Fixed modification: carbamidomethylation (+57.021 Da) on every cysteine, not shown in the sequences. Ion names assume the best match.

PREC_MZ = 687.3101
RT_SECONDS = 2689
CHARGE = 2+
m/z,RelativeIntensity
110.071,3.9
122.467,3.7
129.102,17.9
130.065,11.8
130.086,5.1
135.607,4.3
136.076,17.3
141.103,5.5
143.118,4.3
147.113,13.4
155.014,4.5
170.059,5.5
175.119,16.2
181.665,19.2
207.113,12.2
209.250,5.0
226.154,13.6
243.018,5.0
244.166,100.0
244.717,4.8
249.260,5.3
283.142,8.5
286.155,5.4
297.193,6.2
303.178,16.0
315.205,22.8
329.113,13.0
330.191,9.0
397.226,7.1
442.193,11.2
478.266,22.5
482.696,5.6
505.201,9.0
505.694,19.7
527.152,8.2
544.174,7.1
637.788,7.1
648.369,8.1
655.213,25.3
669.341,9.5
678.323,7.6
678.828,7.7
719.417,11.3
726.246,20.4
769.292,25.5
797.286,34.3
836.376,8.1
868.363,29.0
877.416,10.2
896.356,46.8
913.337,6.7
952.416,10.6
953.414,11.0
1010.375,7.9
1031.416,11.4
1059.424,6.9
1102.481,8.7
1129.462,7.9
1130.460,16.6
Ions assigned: y1 +K (147.113), y2 +P (244.166), y3 +A (315.205), y4 +Y (478.266), y6 +AV (648.369), y7 +A (719.417), b5 (527.152), b6 +Q (655.213), b7 +A (726.246), b8 +A (797.286), b9 +V (896.356), b10 +Y (1059.424), b11 +A (1130.460), y1-H2O (129.102), y1-NH3 (130.086), y2-H2O (226.154), y3-H2O (297.193), y10-NH3 (1129.462), a2 (143.118), a8 (769.292), a9 (868.363), Y immonium (136.076)
Call: VAGCDQAAVYAPK with an aluminium ion in place of three protons (+23.958 Da); the site is not settled (0.90)
Protein match: 3-oxoacyl-[acyl-carrier-protein] synthase 1 (kasA, P9WQD9) | Residues: 328-340 | Taxon: Mycobacterium tuberculosis | Precursor neutral mass: 1372.606 Da

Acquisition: The sample under study is from Mycobacterium tuberculosis H37Rv. Peptides were generated by digestion with trypsin. For these measurements the instrument was Orbitrap Eclipse.